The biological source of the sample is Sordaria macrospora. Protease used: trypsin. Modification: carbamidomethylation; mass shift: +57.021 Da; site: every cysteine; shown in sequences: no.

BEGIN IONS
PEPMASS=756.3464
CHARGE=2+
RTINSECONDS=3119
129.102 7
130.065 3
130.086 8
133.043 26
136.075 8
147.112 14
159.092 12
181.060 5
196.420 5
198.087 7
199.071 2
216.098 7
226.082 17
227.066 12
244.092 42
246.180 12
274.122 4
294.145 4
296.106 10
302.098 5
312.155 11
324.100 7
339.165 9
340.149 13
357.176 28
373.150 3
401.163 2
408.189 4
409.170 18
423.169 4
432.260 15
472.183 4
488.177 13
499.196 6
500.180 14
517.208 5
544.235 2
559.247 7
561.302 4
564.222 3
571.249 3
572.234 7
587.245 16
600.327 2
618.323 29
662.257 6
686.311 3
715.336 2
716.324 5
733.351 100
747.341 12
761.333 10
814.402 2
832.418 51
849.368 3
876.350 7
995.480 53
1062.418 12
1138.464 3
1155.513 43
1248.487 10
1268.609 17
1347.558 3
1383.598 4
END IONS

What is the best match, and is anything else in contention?
QDICYVN[+0.9840]GEWVK 0.99

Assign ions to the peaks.
y(6) 733.351; y(8) 995.480; y(7) 832.418; y(9) 1155.513; b(2) 244.092; y(5) 618.323; b(3) 357.176; imm C(cam) 133.043; b(2)-H2O 226.082; y(3) 432.260; b(4)-NH3 500.180; y(1) 147.112; b(3)-NH3 340.149; internal N[+0.9840]GEW 488.177; imm W 159.092; precursor-H2O 2+ 747.341; b(2)-NH3 227.066; b(9)-H2O 1062.418; y(2) 246.180; internal CY-CO 296.106; b(10)-H2O 1248.487; b(6)-H2O 761.333; b(3)-H2O 339.165; y(1)-NH3 130.086; imm Y 136.075; b(7)-H2O 876.350; internal CY 324.100; y(1)-H2O 129.102; a(2) 216.098; b(4)-H2O 499.196; b(5)-H2O 662.257; internal N[+0.9840]GE 302.098; y(6)-NH3 716.324; b(4) 517.208; internal IC 274.122; y(4) 561.302; internal CYV 423.169; b(11)-H2O 1347.558; internal GEW 373.150; y(7)-H2O 814.402; y(6)-H2O 715.336; internal VN[+0.9840]GE 401.163